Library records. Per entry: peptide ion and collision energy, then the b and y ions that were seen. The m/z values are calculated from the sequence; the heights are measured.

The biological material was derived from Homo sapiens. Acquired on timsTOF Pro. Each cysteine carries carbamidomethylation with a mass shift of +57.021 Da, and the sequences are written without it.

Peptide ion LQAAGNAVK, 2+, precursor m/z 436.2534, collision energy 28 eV
pic 242.150 intensité 0.108 (b_2) / pic 246.181 intensité 0.187 (y_2) / pic 317.218 intensité 0.186 (y_3) / pic 431.261 intensité 0.096 (y_4) / pic 441.246 intensité 0.103 (b_5)
pic 488.283 intensité 0.122 (y_5) / pic 555.289 intensité 0.057 (b_6) / pic 559.320 intensité 0.247 (y_6) / pic 626.326 intensité 0.050 (b_7) / pic 630.357 intensité 1.000 (y_7)
pic 758.416 intensité 0.159 (y_8)

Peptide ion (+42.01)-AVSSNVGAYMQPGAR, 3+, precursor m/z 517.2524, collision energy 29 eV
pic 330.168 intensité 0.929 (y_6 2+) / pic 475.729 intensité 0.873 (y_9 2+) / pic 600.299 intensité 0.690 (b_6) / pic 657.320 intensité 0.540 (b_7) / pic 659.329 intensité 0.746 (y_6)
pic 718.851 intensité 1.000 (y_14 2+) / pic 950.451 intensité 0.214 (y_9)

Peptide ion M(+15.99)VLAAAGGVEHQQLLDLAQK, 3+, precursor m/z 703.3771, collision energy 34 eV
pic 247.111 intensité 0.667 (b_2) / pic 344.205 intensité 0.462 (y_6 2+) / pic 346.208 intensité 0.697 (y_3) / pic 360.195 intensité 0.599 (b_3) / pic 431.232 intensité 0.500 (b_4)
pic 459.293 intensité 0.348 (y_4) / pic 574.320 intensité 0.273 (y_5) / pic 597.336 intensité 0.833 (y_10 2+) / pic 661.857 intensité 0.508 (y_11 2+) / pic 687.404 intensité 0.955 (y_6)
pic 739.902 intensité 0.636 (y_13 2+) / pic 768.412 intensité 0.606 (y_14 2+) / pic 800.488 intensité 0.333 (y_7) / pic 803.931 intensité 1.000 (y_15 2+) / pic 825.419 intensité 0.629 (b_16 2+)
pic 839.450 intensité 0.750 (y_16 2+) / pic 874.968 intensité 0.568 (y_17 2+) / pic 928.546 intensité 0.705 (y_8) / pic 931.510 intensité 0.735 (y_18 2+) / pic 981.044 intensité 0.500 (y_19 2+)
pic 1056.605 intensité 0.576 (y_9) / pic 1193.664 intensité 0.629 (y_10) / pic 1322.706 intensité 0.364 (y_11) / pic 1535.818 intensité 0.273 (y_14)

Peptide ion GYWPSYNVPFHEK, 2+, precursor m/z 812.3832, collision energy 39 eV
pic 407.171 intensité 0.542 (b_3) / pic 413.214 intensité 0.518 (y_3) / pic 504.224 intensité 0.342 (b_4) / pic 657.336 intensité 1.000 (y_5) / pic 754.320 intensité 0.382 (b_6)
pic 756.404 intensité 0.397 (y_6) / pic 870.447 intensité 0.246 (y_7) / pic 1033.510 intensité 0.050 (y_8) / pic 1064.484 intensité 0.482 (b_9) / pic 1120.542 intensité 0.261 (y_9)
pic 1217.595 intensité 0.286 (y_10)

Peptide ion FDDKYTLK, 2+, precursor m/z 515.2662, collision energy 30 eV
pic 260.197 intensité 0.254 (y_2) / pic 263.103 intensité 0.375 (b_2) / pic 361.245 intensité 0.191 (y_3) / pic 378.130 intensité 0.244 (b_3) / pic 506.225 intensité 0.217 (b_4)
pic 524.308 intensité 0.384 (y_4) / pic 652.403 intensité 0.444 (y_5) / pic 669.288 intensité 0.350 (b_5) / pic 767.430 intensité 1.000 (y_6) / pic 770.336 intensité 0.350 (b_6)
pic 882.457 intensité 0.889 (y_7) / pic 883.420 intensité 0.106 (b_7)

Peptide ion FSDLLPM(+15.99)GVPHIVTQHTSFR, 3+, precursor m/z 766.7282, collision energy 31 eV
pic 488.254 intensité 0.495 (y_8 2+) / pic 605.800 intensité 0.469 (b_11 2+) / pic 662.342 intensité 1.000 (b_12 2+) / pic 826.429 intensité 0.443 (b_15 2+) / pic 975.501 intensité 0.531 (y_8)
pic 976.481 intensité 0.787 (b_9) / pic 1088.585 intensité 0.333 (y_9) / pic 1210.593 intensité 0.474 (b_11)